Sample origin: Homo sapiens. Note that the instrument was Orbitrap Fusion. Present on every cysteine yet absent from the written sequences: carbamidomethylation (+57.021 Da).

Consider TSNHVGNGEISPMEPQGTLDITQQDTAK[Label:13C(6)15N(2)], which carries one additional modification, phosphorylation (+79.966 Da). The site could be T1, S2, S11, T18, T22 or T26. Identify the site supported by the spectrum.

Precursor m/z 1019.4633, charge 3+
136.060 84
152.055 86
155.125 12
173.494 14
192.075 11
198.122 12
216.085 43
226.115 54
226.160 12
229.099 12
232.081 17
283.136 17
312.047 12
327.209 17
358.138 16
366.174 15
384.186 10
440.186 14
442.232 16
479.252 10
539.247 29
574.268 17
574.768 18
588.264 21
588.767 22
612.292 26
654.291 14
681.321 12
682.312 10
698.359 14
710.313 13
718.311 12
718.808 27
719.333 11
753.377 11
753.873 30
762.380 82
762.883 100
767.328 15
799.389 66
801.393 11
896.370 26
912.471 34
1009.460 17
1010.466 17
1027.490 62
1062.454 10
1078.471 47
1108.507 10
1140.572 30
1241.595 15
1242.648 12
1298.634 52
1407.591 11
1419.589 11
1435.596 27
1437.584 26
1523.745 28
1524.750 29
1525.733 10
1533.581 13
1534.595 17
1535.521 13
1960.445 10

site: S11 | peptide: TSNHVGNGEIS[Phospho]PMEPQGTLDITQQDTAK[Label:13C(6)15N(2)]. The ion evidence from y14++ at 762.380, y12+ at 1298.634 and y14+ at 1523.745 matches a modified S11 and not a modification on T18. Supporting ion data: b5+ at 539.247, b9+ at 896.370 and b10+ at 1009.460. Fit: S11, not S2. S11 accounts for b5+ at 539.247, b9+ at 896.370 and b10+ at 1009.460, which T1 cannot do.

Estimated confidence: confident, 99%
Peak annotations: 762.883 (y14++ isotope); 762.380 (y14++); 799.389 (y7+); 1027.490 (y9+); 226.115 (internal PQ); 1298.634 (y12+); 1078.471 (b11-H3PO4+); 912.471 (y8+); 1140.572 (y10+); 753.873 (y14-NH3++); 1524.750 (y14+ isotope); 539.247 (b5+); 1523.745 (y14+); 1435.596 (b14-H3PO4+); 896.370 (b9+); 612.292 (y11-H2O++); 588.767 (b12-H3PO4++ isotope); 588.264 (b12-H3PO4++); 283.136 (internal PQG); 1010.466 (y9-NH3+); 327.209 (y3+); 1009.460 (b10+); 1534.595 (b14+ isotope); 358.138 (internal PME); 442.232 (y4+); 767.328 (b8+); 1241.595 (y11+); 698.359 (y6+); 440.186 (b4+); 1533.581 (b14+); 710.313 (b7+); 229.099 (internal PM); 155.125 (y1+); 718.311 (b14-H3PO4++); 681.321 (y6-NH3+); 198.122 (internal PQ-CO); 226.160 (y2+); 753.377 (y14-H2O++); 1407.591 (b26-NH3++); 384.186 (internal PQGT); 1525.733 (y14+ 2nd isotope); 682.312 (a7+)